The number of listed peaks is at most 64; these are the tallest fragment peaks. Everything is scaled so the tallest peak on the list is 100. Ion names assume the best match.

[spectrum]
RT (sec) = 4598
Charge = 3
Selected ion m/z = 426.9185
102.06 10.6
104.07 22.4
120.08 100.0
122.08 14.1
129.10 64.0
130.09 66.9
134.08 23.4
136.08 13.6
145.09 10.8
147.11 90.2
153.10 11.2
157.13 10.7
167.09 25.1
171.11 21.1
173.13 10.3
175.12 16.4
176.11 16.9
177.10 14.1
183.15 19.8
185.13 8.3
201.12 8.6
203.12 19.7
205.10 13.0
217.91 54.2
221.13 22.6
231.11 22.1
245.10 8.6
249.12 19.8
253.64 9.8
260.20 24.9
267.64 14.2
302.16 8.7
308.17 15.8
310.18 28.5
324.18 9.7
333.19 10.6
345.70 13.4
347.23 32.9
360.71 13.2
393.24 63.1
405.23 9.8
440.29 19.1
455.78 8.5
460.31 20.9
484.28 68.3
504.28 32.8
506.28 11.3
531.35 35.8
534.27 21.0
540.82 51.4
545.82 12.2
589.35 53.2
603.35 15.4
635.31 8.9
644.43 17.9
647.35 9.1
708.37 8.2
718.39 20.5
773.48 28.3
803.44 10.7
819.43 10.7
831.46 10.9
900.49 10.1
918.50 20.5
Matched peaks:
- 147.11: y1
- 260.20: y2
- 347.23: y3
- 460.31: y4
- 531.35: y5
- 644.43: y6
- 773.48: y7
- 484.28: y8^2
- 540.82: y9^2
- 589.35: y10^2
- 393.24: y10^3
- 506.28: b4
- 253.64: b4^2
- 635.31: b5
- 129.10: y1-H2O
- 130.09: y1-NH3
- 171.11: a2
- 405.23: int. PLH(cam)
- 534.27: int. PLH(cam)E
- 647.35: int. PLH(cam)EI
- 718.39: int. PLH(cam)EIA
- 102.06: imm(E)
Peptide call: TPLH(cam)EIALSIK
Conf.: fair
Precursor neutral mass: 1277.734 Da

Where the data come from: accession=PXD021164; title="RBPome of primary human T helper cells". The sample under study is from Homo sapiens. Conditions of this sample: material: CD4+ T helper cells (TH0 culture); treatment: UV crosslinking; extract: oligo-dT RNA interactome capture eluate, RNase treated. The protease here was trypsin. These are HCD spectra acquired on Q Exactive HF.